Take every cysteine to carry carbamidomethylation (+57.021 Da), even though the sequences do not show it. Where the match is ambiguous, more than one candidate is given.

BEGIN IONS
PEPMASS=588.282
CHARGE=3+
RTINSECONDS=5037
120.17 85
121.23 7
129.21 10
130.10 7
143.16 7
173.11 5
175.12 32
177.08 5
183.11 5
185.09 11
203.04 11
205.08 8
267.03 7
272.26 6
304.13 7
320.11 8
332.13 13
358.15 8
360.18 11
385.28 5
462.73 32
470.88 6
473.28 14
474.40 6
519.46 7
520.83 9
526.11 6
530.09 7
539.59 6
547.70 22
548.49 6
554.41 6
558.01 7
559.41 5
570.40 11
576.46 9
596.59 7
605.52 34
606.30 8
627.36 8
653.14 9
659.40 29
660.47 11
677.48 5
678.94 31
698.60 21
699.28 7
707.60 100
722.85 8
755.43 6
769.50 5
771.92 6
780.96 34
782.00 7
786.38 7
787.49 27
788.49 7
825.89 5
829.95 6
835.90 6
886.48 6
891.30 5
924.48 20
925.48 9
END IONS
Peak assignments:
y_1 +R 175.12
y_3 +AN 360.18
y_4 +L 473.28
y_5 +W 659.40
y_6 +Q 787.49
y_7 +H 924.48
y_7 2+ 462.73
y_8 2+ +L 519.46
y_9 2+ +G 547.70
y_10 2+ +D 605.52
y_11 2+ +F 678.94
y_12 2+ +G 707.60
y_13 2+ +F 780.96
b_2 +DS 203.04
y_12-H2O 2+ 698.60
b_2-H2O 185.09
b_3-H2O 332.13
Imm-F 120.17
y_5 isotope 660.47
y_6 isotope 788.49
y_7 isotope 925.48
Leading candidate: DSFGFDGLHQWLANR - 99%
Intensity explained: 66% | Bond coverage: 12 of 14 | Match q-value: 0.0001

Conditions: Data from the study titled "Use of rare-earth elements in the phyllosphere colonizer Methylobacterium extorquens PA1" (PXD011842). The sample originates from Methylorubrum extorquens PA1. Conditions of this sample: strain: PA1; material: bacterial cells. The proteins had been digested by trypsin. Spectra from Orbitrap Fusion, fragmentation method HCD. Fragments were measured at unit resolution, so match them within 0.5 m/z.